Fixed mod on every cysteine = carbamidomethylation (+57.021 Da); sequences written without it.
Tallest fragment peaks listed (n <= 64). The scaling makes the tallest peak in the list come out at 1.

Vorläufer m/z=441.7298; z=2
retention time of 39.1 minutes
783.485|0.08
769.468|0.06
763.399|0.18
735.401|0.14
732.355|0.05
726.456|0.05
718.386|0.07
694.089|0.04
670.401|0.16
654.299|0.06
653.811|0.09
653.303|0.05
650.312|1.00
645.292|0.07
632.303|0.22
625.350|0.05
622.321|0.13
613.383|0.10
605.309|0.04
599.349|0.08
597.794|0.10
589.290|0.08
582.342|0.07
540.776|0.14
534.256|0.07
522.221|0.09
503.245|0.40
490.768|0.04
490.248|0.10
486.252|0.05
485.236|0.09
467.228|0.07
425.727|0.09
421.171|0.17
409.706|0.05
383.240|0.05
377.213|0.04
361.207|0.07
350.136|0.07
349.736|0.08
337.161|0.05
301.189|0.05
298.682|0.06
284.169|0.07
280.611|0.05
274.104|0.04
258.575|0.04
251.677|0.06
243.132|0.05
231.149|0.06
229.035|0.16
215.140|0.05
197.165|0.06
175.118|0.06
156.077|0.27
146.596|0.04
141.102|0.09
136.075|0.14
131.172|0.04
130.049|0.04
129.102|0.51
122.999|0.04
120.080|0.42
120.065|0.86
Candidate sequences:
1) KTASDFIT: 99%
Modifications: none | Molecular formula: C39H63N9O14 | Calculated monoisotopic mass: 881.4494 Da | Precursor mass error: -5.0 ppm | Explained intensity: 48% | Cleavages seen: 4 of 7 | Protein match: Gelsolin (GSN, P06396) | Position in protein: 360-367 | Order not fixed by the main ion series: K1-A3, S4-D5
Ion assignments:
120.07  y1
120.08  imm(F)
215.14  y2-H2O
274.10  internal-ASD
301.19  b3
350.14  internal-SDF
421.17  internal-ASDF
485.24  b5-H2O
503.25  b5
622.32  a6
632.30  b6-H2O
650.31  b6
735.40  a7
763.40  b7

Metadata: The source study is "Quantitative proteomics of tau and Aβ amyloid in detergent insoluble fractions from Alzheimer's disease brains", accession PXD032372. Taxonomy: Homo sapiens. Sample conditions: material: frontal cortex; clinical group: Alzheimer's disease. Cleaved with Lys-N. Tandem mass spectra were obtained on Orbitrap Eclipse by means of HCD fragmentation.